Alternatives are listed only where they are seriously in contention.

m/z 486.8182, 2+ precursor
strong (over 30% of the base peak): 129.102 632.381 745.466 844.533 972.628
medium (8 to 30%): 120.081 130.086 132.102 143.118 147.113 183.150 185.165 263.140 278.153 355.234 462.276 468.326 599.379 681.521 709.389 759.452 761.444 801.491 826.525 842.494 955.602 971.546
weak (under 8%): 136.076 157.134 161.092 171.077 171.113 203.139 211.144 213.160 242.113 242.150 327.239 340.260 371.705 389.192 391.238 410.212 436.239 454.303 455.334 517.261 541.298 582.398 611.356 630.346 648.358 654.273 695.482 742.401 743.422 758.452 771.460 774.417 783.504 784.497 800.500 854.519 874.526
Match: KVIGIAIMK
Confidence: 0.99
Mods: none; Elemental formula: C45H85N11O10S; Calculated mass: 971.6202 Da; Intensity explained: 51%; Bond coverage: 7 of 8; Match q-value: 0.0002; Precursor neutral mass: 971.622 Da; Residues the ladder does not order: G4-I5
Identified fragments:
129.10 y1-H2O
130.09 y1-NH3
147.11 y1
211.14 b2-NH3
242.15 internal-GIA
278.15 y2
355.23 internal-IGIA
391.24 y3
462.28 y4
582.40 b6
632.38 y6
695.48 b7
745.47 y7
826.53 b8
844.53 y8
972.63 prec

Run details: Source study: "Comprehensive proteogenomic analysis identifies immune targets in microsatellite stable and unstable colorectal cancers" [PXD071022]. The specimen is from Homo sapiens. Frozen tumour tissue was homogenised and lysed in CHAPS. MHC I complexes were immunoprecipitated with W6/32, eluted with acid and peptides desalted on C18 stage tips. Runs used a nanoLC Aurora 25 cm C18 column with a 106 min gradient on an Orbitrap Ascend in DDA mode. Sample details: material: primary tumor tissue (colon); clinical group: colorectal adenocarcinoma; extract: HLA class I peptides (W6/32 immunoprecipitation). The peptides were analyzed without enzymatic digestion. The data come from Orbitrap Ascend.